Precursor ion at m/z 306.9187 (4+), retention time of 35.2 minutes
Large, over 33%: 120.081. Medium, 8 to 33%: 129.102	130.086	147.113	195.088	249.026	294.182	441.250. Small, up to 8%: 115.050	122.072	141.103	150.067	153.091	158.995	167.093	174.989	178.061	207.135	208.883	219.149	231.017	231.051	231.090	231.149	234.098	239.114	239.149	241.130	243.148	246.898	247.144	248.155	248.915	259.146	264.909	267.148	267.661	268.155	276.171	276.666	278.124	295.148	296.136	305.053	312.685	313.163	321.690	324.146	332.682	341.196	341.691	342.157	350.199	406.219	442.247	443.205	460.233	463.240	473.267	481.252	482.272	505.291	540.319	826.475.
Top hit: FGHTK(+114.04)VFFK
Confidence in the match: 0.99
Also possible: none
Modifications: a diglycine remnant of ubiquitin on K5; Bond coverage: 6 of 8; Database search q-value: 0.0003; Order not fixed by the main ion series: F1-H3
Assigned peaks: immonium F (120.081), y_1-H2O (129.102), y_1-NH3 (130.086), y_1 (147.113), int GH-CO (167.093), int GH (195.088), int VF-CO (219.149), int HT (239.114), int VF (247.144), int FF-CO (267.148), y_2-H2O (276.171), int GHT-H2O (278.124), y_2 (294.182), int FF (295.148), int GHT (296.136), b_3-H2O (324.146), b_3 (342.157), y_3 (441.250), b_4 (443.205), int HTK(+114.04)-H2O (463.240), int HTK(+114.04) (481.252), y_4 (540.319)

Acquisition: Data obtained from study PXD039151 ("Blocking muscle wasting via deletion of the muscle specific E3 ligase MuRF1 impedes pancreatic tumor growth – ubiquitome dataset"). The biological material was derived from Mus musculus. Cleaved with trypsin. The instrument was Orbitrap Fusion Lumos, and the fragmentation method was HCD.